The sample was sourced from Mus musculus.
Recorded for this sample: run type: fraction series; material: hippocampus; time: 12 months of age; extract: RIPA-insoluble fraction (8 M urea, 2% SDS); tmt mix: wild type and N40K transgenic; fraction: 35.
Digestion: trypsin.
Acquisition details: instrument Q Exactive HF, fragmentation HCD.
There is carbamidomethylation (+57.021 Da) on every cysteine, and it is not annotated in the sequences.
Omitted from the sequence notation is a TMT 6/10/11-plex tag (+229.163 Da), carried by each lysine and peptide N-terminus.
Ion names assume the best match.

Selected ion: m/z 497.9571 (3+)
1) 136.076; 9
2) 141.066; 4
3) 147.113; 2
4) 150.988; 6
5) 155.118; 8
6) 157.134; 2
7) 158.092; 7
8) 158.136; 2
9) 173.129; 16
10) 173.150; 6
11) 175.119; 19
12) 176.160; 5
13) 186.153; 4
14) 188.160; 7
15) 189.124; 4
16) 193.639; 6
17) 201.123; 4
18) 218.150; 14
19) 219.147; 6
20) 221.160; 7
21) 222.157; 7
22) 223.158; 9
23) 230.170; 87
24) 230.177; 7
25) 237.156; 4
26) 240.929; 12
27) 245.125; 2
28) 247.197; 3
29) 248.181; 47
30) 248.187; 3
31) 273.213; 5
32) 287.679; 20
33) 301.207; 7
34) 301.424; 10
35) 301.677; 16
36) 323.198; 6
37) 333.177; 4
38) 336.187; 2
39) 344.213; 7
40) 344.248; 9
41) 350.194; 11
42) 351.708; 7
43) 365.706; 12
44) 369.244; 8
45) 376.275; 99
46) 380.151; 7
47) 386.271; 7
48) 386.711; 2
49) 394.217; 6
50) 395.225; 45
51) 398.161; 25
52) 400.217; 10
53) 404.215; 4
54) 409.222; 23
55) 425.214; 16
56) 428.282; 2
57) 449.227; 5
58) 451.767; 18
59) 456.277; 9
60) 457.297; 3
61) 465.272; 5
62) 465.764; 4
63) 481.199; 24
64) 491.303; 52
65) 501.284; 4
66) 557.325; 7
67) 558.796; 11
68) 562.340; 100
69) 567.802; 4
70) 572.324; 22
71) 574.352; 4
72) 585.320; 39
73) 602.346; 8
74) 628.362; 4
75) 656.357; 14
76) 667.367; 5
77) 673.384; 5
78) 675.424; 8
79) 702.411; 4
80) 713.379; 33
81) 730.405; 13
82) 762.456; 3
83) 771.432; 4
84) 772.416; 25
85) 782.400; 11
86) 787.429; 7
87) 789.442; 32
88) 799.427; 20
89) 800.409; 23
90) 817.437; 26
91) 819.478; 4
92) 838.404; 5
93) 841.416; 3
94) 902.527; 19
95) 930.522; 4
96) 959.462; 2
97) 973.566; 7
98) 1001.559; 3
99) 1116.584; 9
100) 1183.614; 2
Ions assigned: {"173.129": "internal-SI-CO", "193.639": "b(1)++", "201.123": "internal-SI", "230.170": "whole tag", "237.156": "b(2)++", "301.677": "b(3)++", "365.706": "b(5)++", "376.275": "y(1)", "386.271": "b(1)", "400.217": "b(6)-H2O++", "409.222": "b(6)++", "456.277": "b(2)-NH3", "465.764": "b(7)++", "491.303": "y(2)", "501.284": "b(8)++", "558.796": "b(9)++", "562.340": "y(3)", "574.352": "a(3)", "585.320": "b(3)-NH3", "602.346": "b(3)", "656.357": "b(4)-NH3", "673.384": "b(4)", "675.424": "y(4)", "702.411": "a(5)", "713.379": "b(5)-NH3", "730.405": "b(5)", "762.456": "y(5)", "789.442": "a(6)", "799.427": "b(6)-H2O", "800.409": "b(6)-NH3", "817.437": "b(6)", "819.478": "y(6)", "902.527": "a(7)", "930.522": "b(7)", "973.566": "a(8)", "1001.559": "b(8)", "1116.584": "b(9)"}
Candidate sequences:
- RSEAGSIADK (99%)
Monoisotopic mass: 1490.8459 Da; Bonds covered: 9 of 9; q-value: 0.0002; Measured neutral mass: 1490.849 Da; Order not fixed by the main ion series: none